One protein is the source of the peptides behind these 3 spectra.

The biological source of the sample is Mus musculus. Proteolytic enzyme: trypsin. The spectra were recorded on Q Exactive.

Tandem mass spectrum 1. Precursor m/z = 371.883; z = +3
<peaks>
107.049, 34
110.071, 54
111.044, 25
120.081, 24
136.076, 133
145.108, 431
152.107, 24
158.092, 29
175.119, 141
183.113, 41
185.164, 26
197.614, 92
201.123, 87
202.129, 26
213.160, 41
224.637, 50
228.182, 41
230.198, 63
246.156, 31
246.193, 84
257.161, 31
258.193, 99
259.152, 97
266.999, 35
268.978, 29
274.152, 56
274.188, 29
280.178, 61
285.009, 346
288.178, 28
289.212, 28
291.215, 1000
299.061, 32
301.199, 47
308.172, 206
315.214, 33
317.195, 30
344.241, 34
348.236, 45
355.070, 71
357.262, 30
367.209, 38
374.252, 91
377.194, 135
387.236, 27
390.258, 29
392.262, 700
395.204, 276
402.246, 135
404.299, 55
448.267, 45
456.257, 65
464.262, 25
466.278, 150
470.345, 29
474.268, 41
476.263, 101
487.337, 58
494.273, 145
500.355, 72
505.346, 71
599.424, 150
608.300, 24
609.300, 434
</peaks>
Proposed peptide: [iTRAQ4plex]-YSVDLTK[iTRAQ4plex]
Confidence: 99%
Peak labels:
<peaks>
107.049, 34 none
110.071, 54 none
111.044, 25 none
120.081, 24 none
136.076, 133 imm Y
145.108, 431 cleaved tag
152.107, 24 none
158.092, 29 none
175.119, 141 none
183.113, 41 none
185.164, 26 none
197.614, 92 none
201.123, 87 none
202.129, 26 none
213.160, 41 none
224.637, 50 none
228.182, 41 none
230.198, 63 none
246.156, 31 none
246.193, 84 none
257.161, 31 none
258.193, 99 none
259.152, 97 none
266.999, 35 none
268.978, 29 none
274.152, 56 none
274.188, 29 y1-17
280.178, 61 a1
285.009, 346 none
288.178, 28 none
289.212, 28 none
291.215, 1000 y1
299.061, 32 none
301.199, 47 none
308.172, 206 b1
315.214, 33 none
317.195, 30 none
344.241, 34 none
348.236, 45 none
355.070, 71 none
357.262, 30 none
367.209, 38 a2
374.252, 91 y2-18
377.194, 135 b2-18
387.236, 27 none
390.258, 29 none
392.262, 700 y2
395.204, 276 b2
402.246, 135 none
404.299, 55 none
448.267, 45 none
456.257, 65 none
464.262, 25 none
466.278, 150 a3
470.345, 29 none
474.268, 41 none
476.263, 101 b3-18
487.337, 58 y3-18
494.273, 145 b3
500.355, 72 none
505.346, 71 y3
599.424, 150 none
608.300, 24 none
609.300, 434 b4
</peaks>

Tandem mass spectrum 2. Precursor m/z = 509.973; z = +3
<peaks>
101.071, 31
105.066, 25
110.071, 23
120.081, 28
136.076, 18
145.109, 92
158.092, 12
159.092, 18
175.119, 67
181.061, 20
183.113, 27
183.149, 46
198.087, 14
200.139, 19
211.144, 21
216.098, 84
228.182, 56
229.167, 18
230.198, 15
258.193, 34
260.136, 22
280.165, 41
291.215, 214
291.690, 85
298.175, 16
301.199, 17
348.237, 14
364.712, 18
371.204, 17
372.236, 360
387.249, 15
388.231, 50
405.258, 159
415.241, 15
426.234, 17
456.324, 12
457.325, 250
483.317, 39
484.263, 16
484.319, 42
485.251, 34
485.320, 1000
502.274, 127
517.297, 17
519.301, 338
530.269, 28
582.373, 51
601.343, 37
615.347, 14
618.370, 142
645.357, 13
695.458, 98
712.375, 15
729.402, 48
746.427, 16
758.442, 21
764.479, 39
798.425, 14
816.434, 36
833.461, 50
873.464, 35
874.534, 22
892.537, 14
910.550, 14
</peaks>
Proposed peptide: [iTRAQ4plex]-LNIPISQVNNK[iTRAQ4plex]
Confidence: 99%
Peak labels:
<peaks>
101.071, 31 imm Q
105.066, 25 none
110.071, 23 none
120.081, 28 none
136.076, 18 none
145.109, 92 cleaved tag
158.092, 12 none
159.092, 18 none
175.119, 67 none
181.061, 20 none
183.113, 27 none
183.149, 46 IP-28 internal
198.087, 14 SQ-18 internal
200.139, 19 none
211.144, 21 IP internal
216.098, 84 SQ internal
228.182, 56 none
229.167, 18 none
230.198, 15 a1
258.193, 34 b1
260.136, 22 none
280.165, 41 PIS-18 internal
291.215, 214 y1
291.690, 85 none
298.175, 16 PIS internal
301.199, 17 none
348.237, 14 none
364.712, 18 none
371.204, 17 none
372.236, 360 b2
387.249, 15 y2-18
388.231, 50 y2-17
405.258, 159 y2
415.241, 15 none
426.234, 17 PISQ internal
456.324, 12 none
457.325, 250 a3
483.317, 39 none
484.263, 16 none
484.319, 42 none
485.251, 34 none
485.320, 1000 b3
502.274, 127 y3-17
517.297, 17 none
519.301, 338 y3
530.269, 28 none
582.373, 51 b4
601.343, 37 y4-17
615.347, 14 none
618.370, 142 y4
645.357, 13 none
695.458, 98 b5
712.375, 15 none
729.402, 48 y5-17
746.427, 16 y5
758.442, 21 none
764.479, 39 b6-18
798.425, 14 none
816.434, 36 y6-17
833.461, 50 y6
873.464, 35 none
874.534, 22 none
892.537, 14 b7-18
910.550, 14 b7
</peaks>

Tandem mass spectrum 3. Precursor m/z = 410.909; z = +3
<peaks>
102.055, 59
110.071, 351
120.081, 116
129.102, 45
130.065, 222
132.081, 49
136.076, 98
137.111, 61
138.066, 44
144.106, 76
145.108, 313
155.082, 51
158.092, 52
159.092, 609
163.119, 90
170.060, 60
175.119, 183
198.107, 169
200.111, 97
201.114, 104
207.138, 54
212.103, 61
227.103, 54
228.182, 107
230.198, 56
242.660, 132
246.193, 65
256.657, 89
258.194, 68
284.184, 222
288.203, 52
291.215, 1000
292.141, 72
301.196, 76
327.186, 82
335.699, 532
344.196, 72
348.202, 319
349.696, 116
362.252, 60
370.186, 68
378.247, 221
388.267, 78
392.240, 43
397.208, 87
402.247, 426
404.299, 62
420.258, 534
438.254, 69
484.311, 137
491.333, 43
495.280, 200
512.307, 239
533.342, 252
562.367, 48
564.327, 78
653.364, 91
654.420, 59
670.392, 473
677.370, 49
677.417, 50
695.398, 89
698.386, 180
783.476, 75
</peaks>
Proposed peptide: [iTRAQ4plex]-RPGGWLEK[iTRAQ4plex]
Confidence: 90%
Peak labels:
<peaks>
102.055, 59 imm E
110.071, 351 none
120.081, 116 none
129.102, 45 none
130.065, 222 none
132.081, 49 none
136.076, 98 none
137.111, 61 none
138.066, 44 none
144.106, 76 none
145.108, 313 cleaved tag
155.082, 51 none
158.092, 52 none
159.092, 609 imm W
163.119, 90 none
170.060, 60 none
175.119, 183 none
198.107, 169 none
200.111, 97 none
201.114, 104 none
207.138, 54 none
212.103, 61 PGG internal
227.103, 54 none
228.182, 107 none
230.198, 56 none
242.660, 132 none
246.193, 65 none
256.657, 89 b4(2+)
258.194, 68 none
284.184, 222 none
288.203, 52 none
291.215, 1000 y1
292.141, 72 none
301.196, 76 none
327.186, 82 none
335.699, 532 none
344.196, 72 none
348.202, 319 none
349.696, 116 b5(2+)
362.252, 60 none
370.186, 68 none
378.247, 221 none
388.267, 78 none
392.240, 43 none
397.208, 87 none
402.247, 426 y2-18
404.299, 62 none
420.258, 534 y2
438.254, 69 b3-17
484.311, 137 a4
491.333, 43 none
495.280, 200 b4-17
512.307, 239 b4
533.342, 252 y3
562.367, 48 none
564.327, 78 none
653.364, 91 none
654.420, 59 none
670.392, 473 a5
677.370, 49 none
677.417, 50 none
695.398, 89 none
698.386, 180 b5
783.476, 75 none
</peaks>

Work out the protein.
Sodium/potassium-transporting ATPase subunit alpha-4 (Atp1a4, Q9WV27).

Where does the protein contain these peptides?
YSVDLTK (64-70), LNIPISQVNNK (657-667), RPGGWLEK (1021-1028).

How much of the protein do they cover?
26 of 1032 residues; coverage 3%.